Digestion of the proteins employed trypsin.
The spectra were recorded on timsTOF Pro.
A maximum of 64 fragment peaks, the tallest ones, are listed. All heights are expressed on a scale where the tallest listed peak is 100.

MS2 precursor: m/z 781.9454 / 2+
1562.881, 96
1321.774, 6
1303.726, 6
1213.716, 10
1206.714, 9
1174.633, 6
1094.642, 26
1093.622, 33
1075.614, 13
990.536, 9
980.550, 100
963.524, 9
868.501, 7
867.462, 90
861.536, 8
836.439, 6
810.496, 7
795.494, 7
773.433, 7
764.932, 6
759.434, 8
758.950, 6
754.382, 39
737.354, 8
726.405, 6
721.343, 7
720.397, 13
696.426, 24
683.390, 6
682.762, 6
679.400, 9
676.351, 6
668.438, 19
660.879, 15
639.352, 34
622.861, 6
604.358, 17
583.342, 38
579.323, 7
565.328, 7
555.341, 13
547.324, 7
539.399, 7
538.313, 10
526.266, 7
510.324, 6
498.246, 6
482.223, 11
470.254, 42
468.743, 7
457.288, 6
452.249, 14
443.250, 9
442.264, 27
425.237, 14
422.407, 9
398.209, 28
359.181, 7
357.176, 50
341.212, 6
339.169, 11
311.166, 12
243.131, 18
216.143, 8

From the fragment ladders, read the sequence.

Neutral precursor mass: 1561.876 Da, from m/z 781.9454 at charge 2+.

y series, read from the C-terminus, starting from water plus a proton (19.018):
y? 398.209: +379.191 = an unread stretch
y? 526.266: +128.057 = Q
y? 639.352: +113.086 = L/I
y? 754.382: +115.030 = D
y? 867.462: +113.080 = L/I
y? 980.550: +113.088 = L/I
y? 1093.622: +113.072 = L/I
y? 1206.714: +113.092 = L/I
Last y ion to whole peptide (MH+): 356.17 = an unread stretch

b ladder, starting at 1.007 for a proton, read from the N-terminus:
b2 243.131: +242.124 = a gap that could be E + L/I, or K + N
b3 357.176: +114.045 = N
b4 470.254: +113.078 = L/I
b5 583.342: +113.088 = L/I
b6 696.426: +113.084 = L/I

Reading, N- to C-terminus: <242.124>NLLLLDLQ<379.191> (unresolved stretches are given as masses). Any L could be I.

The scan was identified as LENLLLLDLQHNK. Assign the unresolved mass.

242.124 = LE (calculated 242.127)
379.191 = HNK (calculated 379.197)
Peptide mass: 1561.883 Da (calculated).

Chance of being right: 99%
Explained peaks:
398.21 → y3
526.27 → y4
639.35 → y5
754.38 → y6
867.46 → y7
980.55 → y8
1093.62 → y9
547.32 → y9++
1206.71 → y10
660.88 → y11++
243.13 → b2
357.18 → b3
470.25 → b4
583.34 → b5
696.43 → b6
737.35 → y6-NH3
425.24 → y7-H2O++
963.52 → y8-NH3
1075.61 → y9-H2O
538.31 → y9-H2O++
1303.73 → y11-NH3
339.17 → b3-H2O
452.25 → b4-H2O
565.33 → b5-H2O
679.40 → b6-NH3
442.26 → a4
773.43 → parent-NH3++
1562.88 → parent